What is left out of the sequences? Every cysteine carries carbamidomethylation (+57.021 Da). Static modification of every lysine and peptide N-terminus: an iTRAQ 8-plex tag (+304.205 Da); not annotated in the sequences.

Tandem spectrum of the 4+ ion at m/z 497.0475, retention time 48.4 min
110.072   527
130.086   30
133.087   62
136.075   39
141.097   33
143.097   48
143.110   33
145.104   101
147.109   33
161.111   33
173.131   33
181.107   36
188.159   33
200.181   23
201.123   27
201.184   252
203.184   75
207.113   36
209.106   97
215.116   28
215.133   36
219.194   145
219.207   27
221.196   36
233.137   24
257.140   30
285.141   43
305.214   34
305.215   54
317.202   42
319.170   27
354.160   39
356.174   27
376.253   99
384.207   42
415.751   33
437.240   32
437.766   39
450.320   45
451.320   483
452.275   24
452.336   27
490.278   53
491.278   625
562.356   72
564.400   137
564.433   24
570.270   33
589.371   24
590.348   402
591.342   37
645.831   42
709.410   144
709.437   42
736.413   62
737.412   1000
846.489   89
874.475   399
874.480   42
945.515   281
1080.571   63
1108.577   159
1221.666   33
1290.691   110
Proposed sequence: ADVFHAYLSLLK (high, 99%)
Calculated monoisotopic mass: 1984.1607 Da | Error: +0.1 ppm | Taxon: Mus musculus | Order taken from the database: S9-L10
Fragment assignments:
m/z 110.072: immonium H
m/z 136.075: immonium Y
m/z 173.131: internal LS-CO
m/z 201.123: internal LS
m/z 209.106: internal HA
m/z 305.214: intact tag
m/z 356.174: internal FHA
m/z 376.253: b1+
m/z 384.207: internal VFH
m/z 451.320: y1+
m/z 491.278: b2+
m/z 562.356: a3+
m/z 564.400: y2+
m/z 590.348: b3+
m/z 737.412: b4+
m/z 874.475: b5+
m/z 945.515: b6+
m/z 1108.577: b7+
m/z 1221.666: b8+
m/z 1290.691: b9-H2O+

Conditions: The sample comes from Mus musculus. Conditions of this sample: material: cultured fibroblast cells; time: 24 h treatment; medium: DMEM with 10% fetal bovine serum; mixed in run: normal NIH-3T3 and Ras-transformed NIH-3T3 cells treated with vehicle (DMSO), geldanamycin, PU-H71 or pochoxime A. The proteins underwent trypsin digestion. The spectra were recorded on TripleTOF 5600.